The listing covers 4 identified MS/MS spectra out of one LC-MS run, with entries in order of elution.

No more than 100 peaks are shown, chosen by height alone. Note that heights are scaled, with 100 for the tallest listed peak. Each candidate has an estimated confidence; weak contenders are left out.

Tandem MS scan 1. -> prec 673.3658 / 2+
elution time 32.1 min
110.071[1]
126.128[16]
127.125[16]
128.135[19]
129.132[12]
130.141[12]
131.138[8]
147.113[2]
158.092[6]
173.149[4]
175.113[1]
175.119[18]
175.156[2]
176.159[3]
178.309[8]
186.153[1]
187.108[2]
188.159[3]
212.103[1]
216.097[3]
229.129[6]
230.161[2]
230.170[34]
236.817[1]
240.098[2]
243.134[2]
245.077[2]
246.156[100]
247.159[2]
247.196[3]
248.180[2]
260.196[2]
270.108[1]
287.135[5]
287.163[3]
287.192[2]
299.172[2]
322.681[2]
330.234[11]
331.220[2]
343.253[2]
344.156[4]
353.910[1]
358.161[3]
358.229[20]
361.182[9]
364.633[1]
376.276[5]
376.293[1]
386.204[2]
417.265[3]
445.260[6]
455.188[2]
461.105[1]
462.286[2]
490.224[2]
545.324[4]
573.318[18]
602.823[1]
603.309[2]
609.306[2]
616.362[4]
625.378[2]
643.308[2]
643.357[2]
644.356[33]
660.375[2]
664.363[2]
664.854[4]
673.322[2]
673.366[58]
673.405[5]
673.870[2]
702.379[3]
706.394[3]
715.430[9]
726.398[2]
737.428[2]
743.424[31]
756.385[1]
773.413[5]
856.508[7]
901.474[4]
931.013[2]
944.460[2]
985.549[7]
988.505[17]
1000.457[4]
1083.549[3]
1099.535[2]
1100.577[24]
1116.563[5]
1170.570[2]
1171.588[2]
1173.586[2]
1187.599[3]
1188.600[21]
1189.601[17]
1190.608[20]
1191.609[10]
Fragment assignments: 126.128 (reporter), 127.125 (reporter), 128.135 (reporter), 129.132 (reporter), 130.141 (reporter), 131.138 (reporter), 158.092 (y1-NH3), 175.119 (y1), 216.097 (int. SQ), 229.129 (y2-NH3), 230.170 (cleaved tag), 243.134 (int. IE), 245.077 (int. ED), 246.156 (y2), 247.159 (y2 isotope), 287.135 (int. SQA), 299.172 (int. QAV), 330.234 (a1), 344.156 (y3-NH3), 358.161 (int. IED), 358.229 (b1), 361.182 (y3), 386.204 (int. SQAV), 417.265 (a2), 445.260 (b2), 490.224 (y4), 545.324 (a3), 573.318 (b3), 603.309 (y5), 616.362 (a4), 644.356 (b4), 664.363 (parent-H2O++), 664.854 (parent-NH3++), 673.366 (parent++), 673.870 (parent++ isotope), 702.379 (y6), 715.430 (a5), 726.398 (b5-NH3), 743.424 (b5), 756.385 (y7-NH3), 773.413 (y7), 856.508 (b6), 901.474 (y8), 985.549 (b7), 988.505 (y9), 1083.549 (b8-NH3), 1100.577 (b8)
Putative peptide: (tmt)-QSQAVIEDAR
Probability: 0.99
Elemental formula: C53[13C]4H97N16[15N]O20

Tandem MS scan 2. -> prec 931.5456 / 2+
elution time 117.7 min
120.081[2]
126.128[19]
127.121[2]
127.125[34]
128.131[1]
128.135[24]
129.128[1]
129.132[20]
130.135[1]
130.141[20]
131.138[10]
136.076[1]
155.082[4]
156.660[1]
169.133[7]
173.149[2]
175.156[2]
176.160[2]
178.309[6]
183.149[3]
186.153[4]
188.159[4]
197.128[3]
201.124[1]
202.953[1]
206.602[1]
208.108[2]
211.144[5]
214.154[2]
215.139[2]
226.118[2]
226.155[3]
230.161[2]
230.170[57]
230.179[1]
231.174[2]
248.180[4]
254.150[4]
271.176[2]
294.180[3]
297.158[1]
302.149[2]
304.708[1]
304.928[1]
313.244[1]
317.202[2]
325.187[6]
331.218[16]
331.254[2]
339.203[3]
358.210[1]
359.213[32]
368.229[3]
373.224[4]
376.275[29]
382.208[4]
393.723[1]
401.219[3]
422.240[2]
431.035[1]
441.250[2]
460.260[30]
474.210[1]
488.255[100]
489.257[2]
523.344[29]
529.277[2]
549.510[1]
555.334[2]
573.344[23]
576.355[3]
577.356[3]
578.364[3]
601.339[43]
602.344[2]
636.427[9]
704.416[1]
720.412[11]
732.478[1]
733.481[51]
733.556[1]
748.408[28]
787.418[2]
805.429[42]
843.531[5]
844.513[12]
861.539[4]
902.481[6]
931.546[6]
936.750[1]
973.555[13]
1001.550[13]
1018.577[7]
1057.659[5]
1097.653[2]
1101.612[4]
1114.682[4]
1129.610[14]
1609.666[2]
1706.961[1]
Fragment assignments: 120.081 (imm(F)), 126.128 (reporter), 127.121 (reporter), 127.125 (reporter), 128.131 (reporter), 128.135 (reporter), 129.128 (reporter), 129.132 (reporter), 130.135 (reporter), 130.141 (reporter), 131.138 (reporter), 155.082 (int. GP), 169.133 (int. PV-CO), 183.149 (int. PL-CO), 197.128 (int. PV), 211.144 (int. PL), 226.118 (int. QP), 230.170 (cleaved tag), 231.174 (cleaved tag isotope), 254.150 (int. GPV), 302.149 (int. FGP), 325.187 (int. PVQ), 331.218 (a1), 339.203 (int. QPL), 358.210 (int. PLF), 359.213 (b1), 376.275 (y1), 382.208 (int. GPVQ), 401.219 (int. FGPV), 422.240 (int. PVQP), 460.260 (a2), 488.255 (b2), 489.257 (b2 isotope), 523.344 (y2), 573.344 (a3), 601.339 (b3), 602.344 (b3 isotope), 636.427 (y3), 720.412 (a4), 733.481 (y4), 748.408 (b4), 787.418 (b5-H2O), 805.429 (b5), 844.513 (y5-NH3), 861.539 (y5), 902.481 (b6), 931.546 (parent++), 973.555 (a7), 1001.550 (b7), 1057.659 (y7), 1097.653 (y8-NH3), 1101.612 (a8), 1114.682 (y8), 1129.610 (b8)
Putative peptide: (tmt)-EEIFGPVQPLFK(tmt)
Probability: 0.99
Elemental formula: C84[13C]8H142N16[15N]2O22

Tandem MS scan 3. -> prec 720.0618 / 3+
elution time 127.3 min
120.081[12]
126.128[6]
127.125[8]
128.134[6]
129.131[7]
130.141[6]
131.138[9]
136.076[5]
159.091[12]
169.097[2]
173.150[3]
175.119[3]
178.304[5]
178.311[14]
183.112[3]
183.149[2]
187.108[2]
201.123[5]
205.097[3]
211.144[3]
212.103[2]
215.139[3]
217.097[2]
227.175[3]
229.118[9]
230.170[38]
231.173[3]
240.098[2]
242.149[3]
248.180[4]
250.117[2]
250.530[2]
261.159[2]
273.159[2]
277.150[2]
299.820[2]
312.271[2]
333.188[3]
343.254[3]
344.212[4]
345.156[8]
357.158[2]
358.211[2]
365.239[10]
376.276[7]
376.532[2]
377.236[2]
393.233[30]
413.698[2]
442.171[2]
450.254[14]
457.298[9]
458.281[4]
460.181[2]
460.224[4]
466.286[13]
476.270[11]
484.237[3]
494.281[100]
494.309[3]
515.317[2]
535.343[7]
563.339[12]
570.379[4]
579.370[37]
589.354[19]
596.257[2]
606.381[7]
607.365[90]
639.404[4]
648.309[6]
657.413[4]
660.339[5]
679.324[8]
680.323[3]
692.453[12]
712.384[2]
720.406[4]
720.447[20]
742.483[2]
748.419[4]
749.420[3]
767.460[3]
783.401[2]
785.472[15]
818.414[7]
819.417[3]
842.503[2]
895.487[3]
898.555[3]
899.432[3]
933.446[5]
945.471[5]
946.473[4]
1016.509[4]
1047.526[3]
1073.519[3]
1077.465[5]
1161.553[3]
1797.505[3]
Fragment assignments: 126.128 (reporter), 127.125 (reporter), 128.134 (reporter), 129.131 (reporter), 130.141 (reporter), 131.138 (reporter), 159.091 (imm(W)), 175.119 (y1), 230.170 (cleaved tag), 231.173 (cleaved tag isotope), 333.188 (y3), 344.212 (b1), 457.298 (b2), 570.379 (b3), 639.404 (b4-H2O), 648.309 (y5), 657.413 (b4), 767.460 (b5-H2O), 785.472 (b5), 818.414 (y7), 819.417 (y7 isotope), 898.555 (b6), 933.446 (y8), 1161.553 (y10)
Putative peptide: (tmt)-NILSQIVDIDGIWEGTR
Probability: 0.90
Elemental formula: C93[13C]4H157N24[15N]O30

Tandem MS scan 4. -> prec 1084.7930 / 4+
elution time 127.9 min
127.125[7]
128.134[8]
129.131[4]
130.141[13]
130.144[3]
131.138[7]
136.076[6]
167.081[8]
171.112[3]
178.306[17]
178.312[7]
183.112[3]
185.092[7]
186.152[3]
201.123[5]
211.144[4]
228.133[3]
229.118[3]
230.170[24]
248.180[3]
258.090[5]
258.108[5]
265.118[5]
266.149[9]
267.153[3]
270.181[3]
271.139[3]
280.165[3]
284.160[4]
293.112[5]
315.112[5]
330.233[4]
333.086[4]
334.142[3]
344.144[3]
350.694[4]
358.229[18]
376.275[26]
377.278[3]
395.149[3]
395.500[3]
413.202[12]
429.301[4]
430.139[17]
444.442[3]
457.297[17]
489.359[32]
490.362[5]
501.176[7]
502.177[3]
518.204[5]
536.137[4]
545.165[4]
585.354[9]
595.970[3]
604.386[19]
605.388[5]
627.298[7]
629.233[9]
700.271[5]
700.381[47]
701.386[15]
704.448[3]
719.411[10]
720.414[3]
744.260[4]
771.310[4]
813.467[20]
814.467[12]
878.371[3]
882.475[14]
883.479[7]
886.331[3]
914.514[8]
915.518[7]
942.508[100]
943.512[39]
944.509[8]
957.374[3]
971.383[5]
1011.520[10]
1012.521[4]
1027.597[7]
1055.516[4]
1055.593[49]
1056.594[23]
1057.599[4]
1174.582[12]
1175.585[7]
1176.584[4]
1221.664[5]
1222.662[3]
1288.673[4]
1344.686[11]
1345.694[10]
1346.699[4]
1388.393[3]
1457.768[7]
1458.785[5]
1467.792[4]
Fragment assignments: 127.125 (reporter), 128.134 (reporter), 129.131 (reporter), 130.141 (reporter), 130.144 (reporter), 131.138 (reporter), 136.076 (imm(Y)), 167.081 (int. PS-H2O), 171.112 (int. AV), 185.092 (int. PS), 201.123 (int. DL-CO), 211.144 (int. LP), 228.133 (int. VQ), 229.118 (int. DL), 230.170 (cleaved tag), 258.090 (int. PC(cam)), 258.108 (int. AEG), 265.118 (int. YE-CO), 266.149 (int. PSV-H2O), 267.153 (int. PSV-H2O isotope), 270.181 (int. VLG), 271.139 (int. AQA), 284.160 (int. PSV), 293.112 (int. YE), 315.112 (int. PC(cam)G), 330.233 (a1), 333.086 (int. C(cam)GD), 344.144 (int. EVD), 358.229 (b1), 376.275 (y1), 377.278 (y1 isotope), 413.202 (int. PSVE), 429.301 (a2), 430.139 (int. DPC(cam)G), 457.297 (b2), 489.359 (y2), 490.362 (y2 isotope), 501.176 (int. PC(cam)GDA), 502.177 (int. PC(cam)GDA isotope), 585.354 (b3), 604.386 (y3), 605.388 (y3 isotope), 627.298 (int. PSVEVD), 629.233 (int. PC(cam)GDAQ), 700.381 (b4), 701.386 (b4 isotope), 719.411 (y4), 720.414 (y4 isotope), 813.467 (b5), 814.467 (b5 isotope), 882.475 (y5), 883.479 (y5 isotope), 914.514 (a6), 915.518 (a6 isotope), 942.508 (b6), 943.512 (b6 isotope), 944.509 (b6 2nd isotope), 1011.520 (y6), 1012.521 (y6 isotope), 1027.597 (a7), 1055.593 (b7), 1056.594 (b7 isotope), 1057.599 (b7 2nd isotope), 1174.582 (y7), 1175.585 (y7 isotope), 1176.584 (y7 2nd isotope), 1221.664 (b9-H2O), 1222.662 (b9-H2O isotope), 1344.686 (y9), 1345.694 (y9 isotope), 1346.699 (y9 2nd isotope), 1457.768 (y10), 1467.792 (b11)
Putative peptide: (tmt)-QVQDLELPSVEVDPC(cam)GDAQAAAEGAVLGLYEYDDLK(tmt)
Probability: 0.90
Elemental formula: C184[13C]8H301N43[15N]2O66S

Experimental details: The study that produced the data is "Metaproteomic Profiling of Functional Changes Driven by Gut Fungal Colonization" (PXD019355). The sample comes from Mus musculus. Cleaved with trypsin. How were the spectra acquired? On Orbitrap Fusion Lumos, using HCD.